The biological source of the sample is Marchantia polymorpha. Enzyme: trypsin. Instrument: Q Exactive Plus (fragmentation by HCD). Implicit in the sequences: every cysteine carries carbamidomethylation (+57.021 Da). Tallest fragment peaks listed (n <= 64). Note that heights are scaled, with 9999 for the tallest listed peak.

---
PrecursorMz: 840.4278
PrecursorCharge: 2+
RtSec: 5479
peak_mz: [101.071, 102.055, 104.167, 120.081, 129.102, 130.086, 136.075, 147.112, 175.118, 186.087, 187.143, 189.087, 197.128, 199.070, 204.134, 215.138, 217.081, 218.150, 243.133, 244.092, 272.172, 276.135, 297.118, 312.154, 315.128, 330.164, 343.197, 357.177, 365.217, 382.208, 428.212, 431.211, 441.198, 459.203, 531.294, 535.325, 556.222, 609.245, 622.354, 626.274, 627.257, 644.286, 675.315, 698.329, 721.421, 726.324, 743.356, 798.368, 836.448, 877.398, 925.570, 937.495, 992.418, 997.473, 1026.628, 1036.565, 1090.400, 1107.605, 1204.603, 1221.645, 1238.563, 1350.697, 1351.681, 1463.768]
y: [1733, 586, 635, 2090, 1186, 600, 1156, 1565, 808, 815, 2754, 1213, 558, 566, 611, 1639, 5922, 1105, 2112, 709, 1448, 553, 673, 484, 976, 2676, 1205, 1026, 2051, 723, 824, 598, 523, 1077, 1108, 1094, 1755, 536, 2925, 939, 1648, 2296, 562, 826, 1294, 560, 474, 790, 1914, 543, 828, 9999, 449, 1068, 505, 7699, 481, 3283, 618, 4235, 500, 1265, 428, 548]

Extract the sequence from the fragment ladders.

Neutral mass 1678.841 Da (precursor m/z 840.4278, 2+).

From the C-terminus, the y series, with water plus one proton (19.018) as its origin:
y1 147.112: +128.094 = K
y2 218.150: +71.038 = A
y3 365.217: +147.067 = F
y5 535.325: +170.108 = a gap that fits A + V, or G + L/I (order open)
y6 622.354: +87.029 = S
y7 721.421: +99.067 = V
y8 836.448: +115.027 = D
y9 937.495: +101.047 = T
y10 1036.565: +99.070 = V
y11 1107.605: +71.040 = A
y12 1221.645: +114.040 = N
y13 1350.697: +129.052 = E
y14 1463.768: +113.071 = L/I
Step from the final y ion to the whole peptide (MH+): 216.08 = a gap that fits D + T, or E + S (order open)

Beginning at a proton (1.007), read the b ions from the N-terminus:
b2 217.081: +216.074 = a gap that fits D + T, or E + S (order open)
b3 330.164: +113.083 = L/I
b4 459.203: +129.039 = E
b6 644.286: +185.083 = a gap that fits A + N, or G + Q (order open)
b7 743.356: +99.070 = V

Combined: <216.074>LENAVTDVS<170.108>FAK. These steps give only the mass of each gap. L = Leu or Ile.

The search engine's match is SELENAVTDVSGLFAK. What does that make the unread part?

216.074: SE, 216.075 by calculation
170.108: GL, 170.106 by calculation
Whole peptide: calculated 1678.841 Da, measured 1678.841.

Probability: 0.99
Annotation: y1 147.112, y2 218.150, y3 365.217, y5 535.325, y6 622.354, y7 721.421, y8 836.448, y9 937.495, y10 1036.565, y11 1107.605, y12 1221.645, y13 1350.697, y14 1463.768, b2 217.081, b3 330.164, b4 459.203, b6 644.286, b7 743.356, y1-H2O 129.102, y1-NH3 130.086, b2-H2O 199.070, b3-H2O 312.154, b4-H2O 441.198, b5-NH3 556.222, b6-H2O 626.274, b6-NH3 627.257, b7-NH3 726.324, a2 189.087, a4 431.211, internal NA 186.087, internal EL-CO 215.138, internal EL 243.133, internal EN 244.092, internal ENA-H2O 297.118, internal ENA 315.128, internal LEN 357.177, internal LENA 428.212, immonium E 102.055, immonium F 120.081